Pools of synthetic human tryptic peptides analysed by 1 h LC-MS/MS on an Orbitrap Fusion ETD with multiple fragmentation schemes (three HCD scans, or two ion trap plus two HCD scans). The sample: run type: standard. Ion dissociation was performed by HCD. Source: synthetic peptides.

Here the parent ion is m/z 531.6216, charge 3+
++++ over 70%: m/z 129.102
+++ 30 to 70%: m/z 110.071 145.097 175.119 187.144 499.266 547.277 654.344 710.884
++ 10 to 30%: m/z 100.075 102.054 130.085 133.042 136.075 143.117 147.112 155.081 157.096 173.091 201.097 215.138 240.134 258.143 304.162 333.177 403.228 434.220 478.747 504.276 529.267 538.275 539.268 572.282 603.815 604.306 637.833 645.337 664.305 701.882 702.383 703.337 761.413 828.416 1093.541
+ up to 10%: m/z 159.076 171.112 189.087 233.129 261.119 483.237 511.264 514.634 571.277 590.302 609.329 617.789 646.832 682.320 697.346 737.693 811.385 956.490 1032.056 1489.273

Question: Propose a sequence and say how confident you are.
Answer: ATLTIHQRTHTGEK
Estimated probability: 99%

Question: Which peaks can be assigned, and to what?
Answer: 129.102: y1-H2O+, 654.344: y11++, 547.277: y9++, 110.071: imm. H, 187.144: internal-TL-CO, 710.884: y12++, 145.097: a2+, 147.112: y1+, 603.815: y10++, 173.091: b2+, 333.177: y3+, 1093.541: y9+, 538.275: y9-H2O++, 102.054: imm. E, 130.085: y1-NH3+, 434.220: y4+, 702.383: y12-NH3++, 215.138: internal-TL, 828.416: y7+, 645.337: y11-H2O++, 701.882: y12-H2O++, 258.143: y2-H2O+, 155.081: b2-H2O+, 478.747: y8++, 761.413: y13++, 159.076: internal-TG, 956.490: y8+, 571.277: y5+

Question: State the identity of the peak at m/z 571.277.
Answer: m/z 571.277 is assigned as y5+, that is, the last 5 residues (HTGEK), charge 1+.

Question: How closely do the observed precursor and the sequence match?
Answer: The error is -0.1 ppm relative to the theoretical m/z of 531.6216.

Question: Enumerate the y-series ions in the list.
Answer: y1, y3, y4, y5, y7, y8, y9, y10, y11, y12 and y13.